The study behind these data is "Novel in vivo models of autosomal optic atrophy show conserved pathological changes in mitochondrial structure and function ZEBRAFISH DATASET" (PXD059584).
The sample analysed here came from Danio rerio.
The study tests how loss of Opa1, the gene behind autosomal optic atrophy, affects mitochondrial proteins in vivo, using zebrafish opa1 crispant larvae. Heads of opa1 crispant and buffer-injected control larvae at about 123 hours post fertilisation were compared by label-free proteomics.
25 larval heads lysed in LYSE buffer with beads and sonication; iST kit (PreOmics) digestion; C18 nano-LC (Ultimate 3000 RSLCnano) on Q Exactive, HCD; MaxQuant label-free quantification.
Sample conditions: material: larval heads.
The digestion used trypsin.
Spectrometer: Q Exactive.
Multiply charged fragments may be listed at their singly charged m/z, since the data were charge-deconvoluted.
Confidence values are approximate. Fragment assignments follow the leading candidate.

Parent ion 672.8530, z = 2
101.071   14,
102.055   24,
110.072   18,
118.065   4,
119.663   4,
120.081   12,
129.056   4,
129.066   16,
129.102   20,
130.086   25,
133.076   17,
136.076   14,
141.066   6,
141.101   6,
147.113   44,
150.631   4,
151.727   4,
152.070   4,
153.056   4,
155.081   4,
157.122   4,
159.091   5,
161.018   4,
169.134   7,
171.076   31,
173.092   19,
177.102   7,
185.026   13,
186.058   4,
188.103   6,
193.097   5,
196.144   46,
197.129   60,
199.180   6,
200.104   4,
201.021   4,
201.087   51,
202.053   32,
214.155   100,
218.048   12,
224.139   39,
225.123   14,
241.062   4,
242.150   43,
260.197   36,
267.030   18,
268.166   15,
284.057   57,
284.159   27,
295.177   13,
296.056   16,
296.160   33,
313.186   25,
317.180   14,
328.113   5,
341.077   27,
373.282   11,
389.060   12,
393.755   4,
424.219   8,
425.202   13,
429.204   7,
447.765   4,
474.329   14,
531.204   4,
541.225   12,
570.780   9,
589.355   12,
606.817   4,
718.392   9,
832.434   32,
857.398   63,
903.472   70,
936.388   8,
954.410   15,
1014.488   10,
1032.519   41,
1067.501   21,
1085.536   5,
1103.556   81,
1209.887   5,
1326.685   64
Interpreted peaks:
147.11 → y1
260.20 → y2
373.28 → y3
474.33 → y4
589.36 → y5
718.39 → y6
832.43 → y7
903.47 → y8
1032.52 → y9
1103.56 → y10
242.15 → b2
313.19 → b3
129.10 → y1-H2O
130.09 → y1-NH3
1085.54 → y10-H2O
224.14 → b2-H2O
225.12 → b2-NH3
295.18 → b3-H2O
296.16 → b3-NH3
424.22 → b4-H2O
425.20 → b4-NH3
954.41 → b9-H2O
1067.50 → b10-H2O
101.07 → a1
214.16 → a2
173.09 → internal AE-CO
201.09 → internal AE
102.06 → immonium E
Matches:
1. QLAEANEDTILK, 99%
Mods: none
Calculated mass: 1343.6933 Da
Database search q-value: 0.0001
Species: Danio rerio